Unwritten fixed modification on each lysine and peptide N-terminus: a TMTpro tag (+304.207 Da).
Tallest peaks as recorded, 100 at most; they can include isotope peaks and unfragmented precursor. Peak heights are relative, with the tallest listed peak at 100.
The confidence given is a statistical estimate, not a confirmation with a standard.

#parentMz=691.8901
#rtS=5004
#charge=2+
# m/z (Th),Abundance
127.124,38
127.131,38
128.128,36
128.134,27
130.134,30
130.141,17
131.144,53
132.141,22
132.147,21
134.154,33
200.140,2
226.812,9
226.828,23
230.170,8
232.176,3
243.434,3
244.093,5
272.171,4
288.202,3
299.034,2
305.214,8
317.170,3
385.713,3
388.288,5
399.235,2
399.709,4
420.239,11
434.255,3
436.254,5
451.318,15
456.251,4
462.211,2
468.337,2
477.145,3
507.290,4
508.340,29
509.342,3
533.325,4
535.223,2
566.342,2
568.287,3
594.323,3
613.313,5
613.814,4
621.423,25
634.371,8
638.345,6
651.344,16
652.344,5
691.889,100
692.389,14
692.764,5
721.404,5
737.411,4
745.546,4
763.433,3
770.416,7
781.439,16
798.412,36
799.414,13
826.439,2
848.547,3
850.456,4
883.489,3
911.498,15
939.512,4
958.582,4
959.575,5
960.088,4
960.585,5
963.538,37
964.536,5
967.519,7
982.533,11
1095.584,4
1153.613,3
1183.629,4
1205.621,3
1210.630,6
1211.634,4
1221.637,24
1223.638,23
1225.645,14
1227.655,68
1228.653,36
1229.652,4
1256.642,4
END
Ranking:
1. DLTFWQLR (confident, 98%)
PTMs: only the fixed ones
Molecular formula: C59[13C]7H100N14[15N]2O16
Theoretical neutral mass: 1381.7679 Da
Precursor mass error: -1.6 ppm
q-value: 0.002
Measured neutral mass: 1381.766 Da
Order not fixed by the main ion series: L7-R8
Assignments: reporter ion at 127.124; reporter ion at 127.131; reporter ion at 128.128; reporter ion at 128.134; reporter ion at 130.134; reporter ion at 130.141; reporter ion at 131.144; reporter ion at 132.141; reporter ion at 132.147; reporter ion at 134.154; y2 at 288.202; whole tag at 305.214; y3-NH3 at 399.235; b1 at 420.239; b2 at 533.325; b3 at 634.371; precursor^2+ at 691.889; precursor^2+ isotope at 692.389; b4-H2O at 763.433; b4 at 781.439; y6 at 850.456; y7 at 963.538; y7 isotope at 964.536; b5 at 967.519; b6 at 1095.584

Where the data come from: Protein digestion was performed with trypsin. The spectra were recorded on Orbitrap Fusion Lumos.